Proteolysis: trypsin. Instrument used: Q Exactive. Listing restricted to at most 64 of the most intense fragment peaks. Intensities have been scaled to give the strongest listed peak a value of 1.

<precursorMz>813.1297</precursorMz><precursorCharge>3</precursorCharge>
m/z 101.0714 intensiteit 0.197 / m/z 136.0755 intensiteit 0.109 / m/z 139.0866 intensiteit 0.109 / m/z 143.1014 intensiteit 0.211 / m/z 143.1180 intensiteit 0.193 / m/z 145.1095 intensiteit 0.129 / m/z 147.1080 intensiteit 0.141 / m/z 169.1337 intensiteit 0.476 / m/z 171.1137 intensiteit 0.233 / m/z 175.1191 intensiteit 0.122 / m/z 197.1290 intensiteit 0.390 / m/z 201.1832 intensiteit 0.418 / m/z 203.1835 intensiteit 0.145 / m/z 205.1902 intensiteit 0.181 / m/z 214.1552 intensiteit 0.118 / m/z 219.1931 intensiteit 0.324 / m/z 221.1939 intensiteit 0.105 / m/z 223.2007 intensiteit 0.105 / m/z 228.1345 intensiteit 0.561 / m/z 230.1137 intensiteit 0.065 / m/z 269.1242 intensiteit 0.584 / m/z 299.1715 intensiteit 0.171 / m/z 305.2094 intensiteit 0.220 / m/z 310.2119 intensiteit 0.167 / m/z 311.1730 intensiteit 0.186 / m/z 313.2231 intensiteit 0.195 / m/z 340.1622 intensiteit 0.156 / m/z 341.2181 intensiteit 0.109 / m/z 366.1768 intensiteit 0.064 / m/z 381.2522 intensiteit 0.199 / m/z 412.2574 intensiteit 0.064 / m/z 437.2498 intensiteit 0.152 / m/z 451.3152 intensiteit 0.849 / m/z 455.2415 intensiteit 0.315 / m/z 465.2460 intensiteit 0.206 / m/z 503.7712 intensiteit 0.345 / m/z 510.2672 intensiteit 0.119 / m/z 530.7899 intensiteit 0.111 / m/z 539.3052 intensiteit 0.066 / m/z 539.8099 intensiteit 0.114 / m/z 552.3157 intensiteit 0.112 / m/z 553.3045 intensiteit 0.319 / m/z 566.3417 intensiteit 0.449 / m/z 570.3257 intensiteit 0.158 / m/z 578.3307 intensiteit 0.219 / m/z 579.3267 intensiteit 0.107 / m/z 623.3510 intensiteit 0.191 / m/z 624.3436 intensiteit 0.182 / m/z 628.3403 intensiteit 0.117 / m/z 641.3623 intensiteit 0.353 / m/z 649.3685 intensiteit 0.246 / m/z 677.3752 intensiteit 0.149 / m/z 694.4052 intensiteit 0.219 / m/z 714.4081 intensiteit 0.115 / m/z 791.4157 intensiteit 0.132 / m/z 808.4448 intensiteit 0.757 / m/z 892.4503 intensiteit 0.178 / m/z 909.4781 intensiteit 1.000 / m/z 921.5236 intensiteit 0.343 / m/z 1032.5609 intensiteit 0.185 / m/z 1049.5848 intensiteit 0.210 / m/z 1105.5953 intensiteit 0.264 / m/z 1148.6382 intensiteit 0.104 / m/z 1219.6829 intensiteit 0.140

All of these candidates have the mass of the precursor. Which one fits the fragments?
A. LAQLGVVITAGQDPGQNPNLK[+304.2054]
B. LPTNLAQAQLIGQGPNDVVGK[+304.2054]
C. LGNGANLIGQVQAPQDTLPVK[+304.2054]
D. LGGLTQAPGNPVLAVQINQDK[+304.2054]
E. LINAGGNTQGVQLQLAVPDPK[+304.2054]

D, namely LGGLTQAPGNPVLAVQINQDK[+304.2054].

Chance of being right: 0.99
Fragment ions: 451.3152: y1; 566.3417: y2; 694.4052: y3; 808.4448: y4; 921.5236: y5; 1049.5848: y6; 1148.6382: y7; 1219.6829: y8; 171.1137: b2; 228.1345: b3; 341.2181: b4; 570.3257: b6; 641.3623: b7; 909.4781: b10; 1105.5953: b12; 677.3752: y3-NH3; 791.4157: y4-NH3; 1032.5609: y6-NH3; 552.3157: b6-H2O; 553.3045: b6-NH3; 623.3510: b7-H2O; 624.3436: b7-NH3; 892.4503: b10-NH3; 143.1180: a2; 313.2231: a4; 169.1337: PV-CO internal; 197.1290: PV internal; 230.1137: TQ internal; 269.1242: PGN internal; 299.1715: AVQ internal; 310.2119: PVL internal; 311.1730: NPV internal; 340.1622: APGN internal; 366.1768: PGNP internal; 412.2574: LAVQ internal; 465.2460: PGNPV internal; 578.3307: PGNPVL internal; 101.0714: imm Q; 305.2094: whole tag